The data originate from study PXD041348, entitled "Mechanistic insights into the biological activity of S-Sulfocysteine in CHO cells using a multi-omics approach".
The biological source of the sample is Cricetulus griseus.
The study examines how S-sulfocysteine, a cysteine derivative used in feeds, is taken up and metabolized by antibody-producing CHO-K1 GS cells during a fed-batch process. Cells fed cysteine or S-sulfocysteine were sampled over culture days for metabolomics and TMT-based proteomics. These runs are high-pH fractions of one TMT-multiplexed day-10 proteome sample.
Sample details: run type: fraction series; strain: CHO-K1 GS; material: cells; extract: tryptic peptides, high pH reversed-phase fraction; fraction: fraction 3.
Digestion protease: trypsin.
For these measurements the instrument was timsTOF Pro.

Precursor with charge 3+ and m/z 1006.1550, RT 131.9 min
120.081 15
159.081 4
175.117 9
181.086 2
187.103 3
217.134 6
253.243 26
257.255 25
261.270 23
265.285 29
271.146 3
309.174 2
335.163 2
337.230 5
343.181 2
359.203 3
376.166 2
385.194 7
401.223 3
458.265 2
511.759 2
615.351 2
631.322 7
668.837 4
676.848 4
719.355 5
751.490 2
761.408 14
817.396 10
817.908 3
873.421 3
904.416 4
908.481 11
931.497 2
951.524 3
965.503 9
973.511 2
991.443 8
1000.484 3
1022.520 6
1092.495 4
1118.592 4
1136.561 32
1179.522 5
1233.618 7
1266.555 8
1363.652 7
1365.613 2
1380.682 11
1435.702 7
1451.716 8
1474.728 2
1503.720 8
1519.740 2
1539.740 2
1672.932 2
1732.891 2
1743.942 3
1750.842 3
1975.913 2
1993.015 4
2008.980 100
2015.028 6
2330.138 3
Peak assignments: 175.117 y1 +R; 359.203 y3 +PS; 631.322 y6 +GSQ; 904.416 y9 +SGE; 991.443 y10 +S; 1092.495 y11 +T; 1179.522 y12 +S; 1266.555 y13 +S; 1365.613 y14 +V; 761.408 b4; 908.481 b5 +F; 965.503 b6 +G; 1022.520 b7 +G; 1136.561 b8 +N; 1233.618 b9 +P; 1380.682 b10 +F; 1451.716 b11 +A; 615.351 b3-H2O; 1363.652 b10-NH3; 1732.891 b14-H2O; 2008.980 b17-NH3; 1000.484 prec-NH3^3; 120.081 imm F
Assignment: (+304.21)-AQEQFGGNPFASLVSSTSSGEGSQPSR, 0.99
Mods: a TMTpro tag on the N-terminus | Calculated monoisotopic mass: 3015.4495 Da | Precursor error: -2.1 ppm | Matched intensity: 54% | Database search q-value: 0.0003 | Protein: Ubiquilin 1 (Ubqln1, A0A8C2LS57) | Protein's organism: Cricetulus griseus | Termini: one end was not made by the enzyme | Order not fixed by the main ion series: A1-Q4, S12-L13, S19-E21, G22-Q24, P25-S26